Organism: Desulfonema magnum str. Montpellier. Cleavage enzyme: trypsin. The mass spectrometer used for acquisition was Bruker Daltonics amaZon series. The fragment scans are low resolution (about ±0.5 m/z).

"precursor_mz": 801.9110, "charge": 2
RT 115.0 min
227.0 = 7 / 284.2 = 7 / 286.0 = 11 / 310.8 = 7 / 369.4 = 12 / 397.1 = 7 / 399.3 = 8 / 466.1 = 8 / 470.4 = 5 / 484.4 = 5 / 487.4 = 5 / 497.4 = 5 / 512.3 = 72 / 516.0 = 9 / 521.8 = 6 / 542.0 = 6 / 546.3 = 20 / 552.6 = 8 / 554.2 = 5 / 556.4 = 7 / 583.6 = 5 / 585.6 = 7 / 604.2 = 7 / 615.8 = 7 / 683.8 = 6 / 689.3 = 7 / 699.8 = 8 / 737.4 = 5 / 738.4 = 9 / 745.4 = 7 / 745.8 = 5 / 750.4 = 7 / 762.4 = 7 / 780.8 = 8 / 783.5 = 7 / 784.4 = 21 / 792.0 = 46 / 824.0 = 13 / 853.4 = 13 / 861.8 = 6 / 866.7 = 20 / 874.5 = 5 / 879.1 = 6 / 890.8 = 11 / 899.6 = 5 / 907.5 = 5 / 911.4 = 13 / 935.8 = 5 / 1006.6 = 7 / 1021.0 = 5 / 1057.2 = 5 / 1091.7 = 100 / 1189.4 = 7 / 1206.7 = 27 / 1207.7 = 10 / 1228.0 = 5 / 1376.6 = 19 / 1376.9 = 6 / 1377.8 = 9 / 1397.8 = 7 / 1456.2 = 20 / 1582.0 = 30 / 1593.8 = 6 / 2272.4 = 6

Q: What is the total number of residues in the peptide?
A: 16 amino acid residues.

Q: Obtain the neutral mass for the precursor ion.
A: Evaluating 2 × (m/z − 1.00728) gives 1601.807 Da.

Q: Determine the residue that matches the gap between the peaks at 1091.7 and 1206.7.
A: Measured gap 115.0 versus residue mass 115.0: a match to aspartate (D).

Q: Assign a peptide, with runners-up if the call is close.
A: IIGIDPGAGIMSTTEK - 99%

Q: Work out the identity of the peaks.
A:
b2 227.0
b3 284.2
a4 369.4
a5 484.4
b5 512.3
y11(2+) 546.3
b8 737.4
y15(2+) 745.4
y8 866.7
b10 907.5
y11 1091.7
y12 1206.7
y12+i 1207.7
y14 1376.6

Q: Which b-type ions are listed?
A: b2, b3, b5, b8 and b10.

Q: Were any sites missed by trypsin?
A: None were missed.

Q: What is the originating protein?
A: Glycine betaine/proline betaine transport system, substrate-binding protein (dnm_029830, A0A975BK36), residues 140 to 155.